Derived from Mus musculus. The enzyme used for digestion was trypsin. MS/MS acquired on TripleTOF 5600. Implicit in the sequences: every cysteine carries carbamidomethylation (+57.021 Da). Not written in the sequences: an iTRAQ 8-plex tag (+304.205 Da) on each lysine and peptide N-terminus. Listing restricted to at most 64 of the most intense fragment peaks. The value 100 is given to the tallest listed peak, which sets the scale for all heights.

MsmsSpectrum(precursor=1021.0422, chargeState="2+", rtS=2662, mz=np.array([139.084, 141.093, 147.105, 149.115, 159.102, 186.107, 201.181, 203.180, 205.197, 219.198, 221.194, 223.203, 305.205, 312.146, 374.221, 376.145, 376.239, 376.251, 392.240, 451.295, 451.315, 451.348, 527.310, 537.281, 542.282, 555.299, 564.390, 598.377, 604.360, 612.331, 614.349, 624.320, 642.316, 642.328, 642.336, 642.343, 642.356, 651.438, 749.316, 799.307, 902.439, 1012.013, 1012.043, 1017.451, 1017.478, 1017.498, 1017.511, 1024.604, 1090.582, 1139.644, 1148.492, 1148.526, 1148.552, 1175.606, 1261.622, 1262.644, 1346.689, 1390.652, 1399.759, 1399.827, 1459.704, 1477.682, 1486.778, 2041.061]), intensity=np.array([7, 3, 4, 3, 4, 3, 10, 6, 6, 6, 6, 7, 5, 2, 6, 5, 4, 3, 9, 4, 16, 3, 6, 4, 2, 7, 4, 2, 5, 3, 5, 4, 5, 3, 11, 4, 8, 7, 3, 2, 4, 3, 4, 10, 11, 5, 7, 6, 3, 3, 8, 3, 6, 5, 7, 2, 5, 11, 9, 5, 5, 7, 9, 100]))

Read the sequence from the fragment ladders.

The precursor ion (m/z 1021.0422, charge 2+) has a neutral mass of 2040.070 Da.

y series (read from the C-terminus; start 19.018, water plus a proton):
y1 451.315: +432.297 = K(+304.21)
y3 651.438: +200.123 = a gap that could be L/I + S, or T + V
y ion 1024.604: +373.166 = a gap, not read here
y ion 1139.644: +115.040 = D
y ion 1399.759: +260.115 = a gap that could be L/I + M(+15.99), or P + Y
y ion 1486.778: +87.019 = S
Difference between MH+ and the last y ion: 554.30 = a gap that could be S + Y, after taking off the terminal +304.21

With a proton (1.007) as the starting point, the b ladder from the N-terminus reads:
b1 392.240: +391.233 = S with the terminal +304.21
b2 555.299: +163.059 = Y
b3 642.343: +87.044 = S
b ion 1017.478: +375.135 = a gap, not read here
b ion 1148.526: +131.048 = M
b ion 1261.622: +113.096 = L/I
b ion 1390.652: +129.030 = E
b ion 1477.682: +87.030 = S
Delta (MH+ - H2O - last b): 545.38 = a gap that could be K(+304.21) + L/I

Between the cleavages of b 1477.682 and y 451.315, by the precursor mass: 113.09 = L/I

Together the steps give SYS(260.115 Da)DMLESLK, with each open stretch written as its mass. L is written for L/I.

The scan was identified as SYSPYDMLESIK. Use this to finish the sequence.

260.115 = PY (calculated 260.116)
The peptide's calculated mass is 2040.070 Da.

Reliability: 99%
Marked peaks: 451.32 is y1; 651.44 is y3; 1024.60 is y6; 1139.64 is y7; 1399.76 is y9; 1486.78 is y10; 392.24 is b1; 555.30 is b2; 642.34 is b3; 902.44 is b5; 1017.48 is b6; 1148.53 is b7; 1261.62 is b8; 1390.65 is b9; 1477.68 is b10; 624.32 is b3-H2O; 527.31 is a2; 614.35 is a3; 1012.04 is parent-H2O++; 749.32 is PYDMLE internal